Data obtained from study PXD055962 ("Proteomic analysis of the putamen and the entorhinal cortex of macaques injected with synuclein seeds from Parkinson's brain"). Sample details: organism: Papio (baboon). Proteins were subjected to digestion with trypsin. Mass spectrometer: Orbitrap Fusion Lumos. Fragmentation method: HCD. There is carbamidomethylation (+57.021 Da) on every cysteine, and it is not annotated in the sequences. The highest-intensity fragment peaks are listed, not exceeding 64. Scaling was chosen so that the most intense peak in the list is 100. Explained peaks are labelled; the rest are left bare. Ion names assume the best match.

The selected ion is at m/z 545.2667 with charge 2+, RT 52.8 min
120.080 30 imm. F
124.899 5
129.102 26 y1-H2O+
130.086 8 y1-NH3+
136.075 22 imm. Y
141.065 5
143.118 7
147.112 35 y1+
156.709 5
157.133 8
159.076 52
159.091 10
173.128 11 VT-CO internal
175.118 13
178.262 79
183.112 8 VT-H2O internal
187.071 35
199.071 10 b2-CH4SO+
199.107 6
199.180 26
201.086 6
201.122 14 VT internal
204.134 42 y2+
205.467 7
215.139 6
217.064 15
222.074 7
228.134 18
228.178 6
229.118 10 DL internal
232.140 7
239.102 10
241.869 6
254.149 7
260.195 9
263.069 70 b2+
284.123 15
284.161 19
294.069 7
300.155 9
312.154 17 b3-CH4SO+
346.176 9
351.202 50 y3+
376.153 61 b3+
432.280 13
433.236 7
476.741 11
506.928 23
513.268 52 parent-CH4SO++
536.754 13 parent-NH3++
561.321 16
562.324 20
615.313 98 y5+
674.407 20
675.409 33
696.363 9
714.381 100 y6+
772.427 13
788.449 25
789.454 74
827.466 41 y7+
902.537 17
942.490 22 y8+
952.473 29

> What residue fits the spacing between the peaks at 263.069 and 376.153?
It works out to 113.084, which fits leucine or isoleucine (L/I) (residue mass 113.084).

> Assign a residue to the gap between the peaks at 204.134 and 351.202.
The distance between the peaks is 147.068, which fits the residue mass of phenylalanine (F), 147.068.

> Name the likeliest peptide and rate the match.
M[+15.9949]DLVTYFGK, 0.99
Likely interfering peptide: DALNIETAIK/2 at m/z 544.30, with 187.071 b2+, 260.195 y2+, 300.155 b3+, 432.280 y4+, 561.321 y5+, 674.407 y6+, 788.449 y7+